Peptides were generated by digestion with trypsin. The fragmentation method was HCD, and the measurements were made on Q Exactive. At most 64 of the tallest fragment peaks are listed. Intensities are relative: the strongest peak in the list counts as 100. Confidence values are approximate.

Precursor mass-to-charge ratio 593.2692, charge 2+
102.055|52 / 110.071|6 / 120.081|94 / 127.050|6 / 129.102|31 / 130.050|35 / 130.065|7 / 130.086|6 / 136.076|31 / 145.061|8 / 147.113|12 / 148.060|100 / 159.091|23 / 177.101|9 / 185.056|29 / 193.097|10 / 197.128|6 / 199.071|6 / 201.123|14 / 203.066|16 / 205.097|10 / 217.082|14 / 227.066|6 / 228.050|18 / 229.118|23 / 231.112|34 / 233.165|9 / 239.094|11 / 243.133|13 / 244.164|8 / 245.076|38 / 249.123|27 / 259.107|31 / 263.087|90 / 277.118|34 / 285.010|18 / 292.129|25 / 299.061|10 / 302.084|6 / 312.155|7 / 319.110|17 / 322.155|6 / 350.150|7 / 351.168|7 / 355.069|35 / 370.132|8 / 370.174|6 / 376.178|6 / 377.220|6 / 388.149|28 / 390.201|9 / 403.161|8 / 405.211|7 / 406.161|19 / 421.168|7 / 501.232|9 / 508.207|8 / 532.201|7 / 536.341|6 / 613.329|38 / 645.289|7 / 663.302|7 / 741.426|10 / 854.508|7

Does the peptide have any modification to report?
No modifications to list.

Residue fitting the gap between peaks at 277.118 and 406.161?
The difference is 129.043, which corresponds to glutamate (E), residue mass 129.043.

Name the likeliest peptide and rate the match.
EFELSGFLDE, probability 0.99

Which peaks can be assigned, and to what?
148.060	y1
120.081	immonium F
263.087	y2
102.055	a1
245.076	y2-H2O
130.050	y1-H2O
277.118	b2
259.107	b2-H2O
388.149	b3-H2O
249.123	a2
292.129	internal SGF
229.118	internal LD
406.161	b3
201.123	internal LS
243.133	internal EL
205.097	internal GF
390.201	internal FEL
177.101	internal GF-CO
501.232	b4-H2O
145.061	internal SG
405.211	internal LSGF
663.302	b6
645.289	b6-H2O
127.050	internal SG-H2O

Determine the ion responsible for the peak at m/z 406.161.
The peak at m/z 406.161 is assigned to b3, which represents the first 3 residues (EFE), charge 1+.

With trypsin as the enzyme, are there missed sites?
Missed sites: 0.

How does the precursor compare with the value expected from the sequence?
theoretical_mz=593.2691; error=+0.1 ppm.

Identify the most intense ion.
At m/z 148.060 the ion is y1, which denotes the last residue (E), charge 1+.